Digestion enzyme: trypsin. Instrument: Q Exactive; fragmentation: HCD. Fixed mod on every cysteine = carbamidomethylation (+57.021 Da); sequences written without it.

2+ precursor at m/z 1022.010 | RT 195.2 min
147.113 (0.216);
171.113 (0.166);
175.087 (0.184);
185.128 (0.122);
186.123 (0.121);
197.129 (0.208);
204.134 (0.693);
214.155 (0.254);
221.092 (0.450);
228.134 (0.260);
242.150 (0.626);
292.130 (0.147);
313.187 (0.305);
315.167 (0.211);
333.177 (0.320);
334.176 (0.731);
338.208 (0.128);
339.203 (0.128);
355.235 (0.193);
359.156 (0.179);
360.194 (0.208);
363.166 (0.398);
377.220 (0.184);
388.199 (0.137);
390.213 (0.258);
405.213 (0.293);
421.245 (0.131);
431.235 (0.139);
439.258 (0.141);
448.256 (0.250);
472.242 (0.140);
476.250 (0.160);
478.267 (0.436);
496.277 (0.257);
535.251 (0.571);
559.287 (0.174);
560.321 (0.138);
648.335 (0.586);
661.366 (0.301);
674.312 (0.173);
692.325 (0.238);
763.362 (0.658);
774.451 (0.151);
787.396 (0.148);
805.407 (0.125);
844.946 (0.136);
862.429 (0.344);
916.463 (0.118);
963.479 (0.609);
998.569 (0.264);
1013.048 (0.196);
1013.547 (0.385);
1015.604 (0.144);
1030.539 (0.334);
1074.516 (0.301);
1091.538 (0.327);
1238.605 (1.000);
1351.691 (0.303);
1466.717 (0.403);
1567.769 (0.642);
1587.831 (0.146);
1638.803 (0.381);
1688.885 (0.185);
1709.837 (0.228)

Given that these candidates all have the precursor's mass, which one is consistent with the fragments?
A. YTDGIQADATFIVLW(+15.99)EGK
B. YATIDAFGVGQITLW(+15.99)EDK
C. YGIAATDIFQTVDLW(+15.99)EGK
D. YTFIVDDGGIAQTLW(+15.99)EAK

YGIAATDIFQTVDLW(+15.99)EGK, choice C.

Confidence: 90%
Matched peaks: y1 at 147.113; y2 at 204.134; y3 at 333.177; y4 at 535.251; y5 at 648.335; y6 at 763.362; y7 at 862.429; y8 at 963.479; y9 at 1091.538; y10 at 1238.605; y11 at 1351.691; y12 at 1466.717; y13 at 1567.769; y14 at 1638.803; y15 at 1709.837; b2 at 221.092; b3 at 334.176; b4 at 405.213; b5 at 476.250; b7 at 692.325; b8 at 805.407; y2-H2O at 186.123; y3-H2O at 315.167; y9-NH3 at 1074.516; b6-H2O at 559.287; b7-H2O at 674.312; b8-H2O at 787.396; a4 at 377.220; a5 at 448.256; GI internal at 171.113; IA internal at 185.128; GIA internal at 242.150; GIAA internal at 313.187; AATD internal at 359.156